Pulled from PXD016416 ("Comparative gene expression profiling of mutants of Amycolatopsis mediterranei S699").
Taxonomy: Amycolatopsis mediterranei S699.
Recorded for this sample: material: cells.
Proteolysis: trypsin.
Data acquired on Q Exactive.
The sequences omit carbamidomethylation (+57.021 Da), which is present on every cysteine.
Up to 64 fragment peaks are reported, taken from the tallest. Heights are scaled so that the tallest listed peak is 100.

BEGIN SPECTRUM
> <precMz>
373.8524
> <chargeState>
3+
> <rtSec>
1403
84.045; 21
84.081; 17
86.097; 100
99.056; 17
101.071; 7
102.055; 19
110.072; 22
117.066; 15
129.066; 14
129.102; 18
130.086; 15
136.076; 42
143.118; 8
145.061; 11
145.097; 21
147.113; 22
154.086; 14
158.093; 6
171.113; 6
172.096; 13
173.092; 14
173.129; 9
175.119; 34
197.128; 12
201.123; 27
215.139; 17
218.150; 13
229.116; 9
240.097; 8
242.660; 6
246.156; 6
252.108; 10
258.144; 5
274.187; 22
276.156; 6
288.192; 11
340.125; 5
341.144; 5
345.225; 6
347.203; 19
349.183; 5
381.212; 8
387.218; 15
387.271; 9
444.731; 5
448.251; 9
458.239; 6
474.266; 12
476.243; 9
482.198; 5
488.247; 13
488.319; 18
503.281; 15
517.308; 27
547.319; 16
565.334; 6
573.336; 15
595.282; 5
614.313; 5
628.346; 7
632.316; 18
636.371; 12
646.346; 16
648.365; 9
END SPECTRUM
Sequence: GSSDHAALYAK
Reliability: 0.99
PTMs: none; Chemical formula: C48H74N14O17; Calculated monoisotopic mass: 1118.5356 Da; Precursor error: -0.2 ppm; Bond coverage: 8 of 10; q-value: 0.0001; Source protein: Glucosamine-6-phosphate deaminase (RAM_44060, A0A9R0UDT2); Organism: Amycolatopsis mediterranei
Ion assignments:
y1 147.11
y2 218.15
y3 381.21
y5 565.33
y6 636.37
y7(2+) 387.22
y8(2+) 444.73
y9(2+) 488.25
b2 145.06
y1-H2O 129.10
y1-NH3 130.09
y2-NH3 201.12
a2 117.07
internal SDH 340.13
imm K-NH3 84.08
imm L/I 86.10
imm H 110.07
imm Y 136.08